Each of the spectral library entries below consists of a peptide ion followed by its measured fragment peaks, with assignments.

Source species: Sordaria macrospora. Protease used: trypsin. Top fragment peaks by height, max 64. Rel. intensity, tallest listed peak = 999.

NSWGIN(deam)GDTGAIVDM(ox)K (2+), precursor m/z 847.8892
<pre>
129.102: 50 (y1-H2O)
130.065: 79
133.043: 42
147.113: 47 (y1)
159.092: 864 (imm W)
174.087: 105 (a2)
202.082: 221 (b2)
223.083: 41
226.118: 36
230.150: 61 (y2-CH4SO)
244.108: 205 (internal-WG)
274.118: 55 (internal-SW)
294.148: 340 (y2)
311.099: 37
328.125: 55
331.138: 78 (internal-SWG)
343.140: 41
345.176: 89 (y3-CH4SO)
370.151: 176 (b3-H2O)
371.136: 78 (b3-NH3)
388.161: 319 (b3)
409.174: 281 (y3)
410.143: 78
427.172: 366 (b4-H2O)
428.155: 159 (b4-NH3)
444.245: 135 (y4-CH4SO)
445.182: 301 (b4)
490.231: 45 (y4-H2O)
499.179: 47
508.243: 342 (y4)
513.246: 61
517.188: 70
530.268: 81 (a5)
540.254: 61 (b5-H2O)
557.333: 88
558.266: 57 (b5)
612.260: 67
621.328: 137 (y5)
625.799: 44 (y12++)
630.271: 144
685.383: 67 (y7-CH4SO)
692.365: 52 (y6)
729.342: 116
749.387: 136 (y7)
786.440: 128 (y8-CH4SO)
844.366: 102
850.433: 225 (y8)
901.457: 51 (y9-CH4SO)
958.481: 138 (y10-CH4SO)
965.461: 87 (y9)
977.446: 100
978.454: 100
1014.476: 105
1022.480: 181 (y10)
1048.500: 50
1055.498: 67
1073.508: 708 (y11-CH4SO)
1119.500: 110 (y11-H2O)
1137.509: 999 (y11)
1186.592: 108 (y12-CH4SO)
1243.620: 295 (y13-CH4SO)
1250.589: 132 (y12)
1289.597: 40 (y13-H2O)
1307.607: 421 (y13)
</pre>
Match confidence: very strong, 99%

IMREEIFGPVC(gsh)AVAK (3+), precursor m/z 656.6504
<pre>
136.073: 41
147.113: 167 (y1)
155.081: 68 (internal-GP)
169.133: 99 (internal-PV-CO)
171.113: 26 (internal-AV)
197.129: 38 (internal-PV)
199.071: 33
200.138: 28 (y2-H2O)
201.124: 33
203.103: 27
205.098: 27 (internal-FG)
218.150: 180 (y2)
226.155: 26
231.043: 51
231.097: 41
254.150: 30 (internal-GPV)
257.076: 28
265.030: 24
317.218: 40 (y3)
360.138: 33
388.256: 65 (y4)
401.231: 29 (b3)
450.150: 30
461.222: 29
465.214: 27
489.257: 32
546.232: 59 (internal-MREE)
618.302: 30
631.325: 132 (a5)
631.973: 100
659.320: 999 (b5)
667.289: 190
703.288: 39
716.339: 40
717.370: 26
719.356: 108
744.410: 296 (a6)
745.403: 52
766.362: 140
772.402: 904 (b6)
776.384: 82
777.378: 55
796.328: 75 (y5)
806.391: 58
807.383: 38
829.420: 52
838.445: 32
863.407: 712
891.474: 272 (a7)
895.397: 77 (y6)
919.472: 236 (b7)
920.433: 165
920.457: 354
947.465: 26
948.496: 88 (a8)
974.439: 86
976.492: 621 (b8)
978.487: 43
992.453: 277 (y7)
1049.479: 308 (y8)
1067.490: 58
1173.601: 29
1196.529: 49
1726.810: 73
</pre>
Match confidence: strong, 90%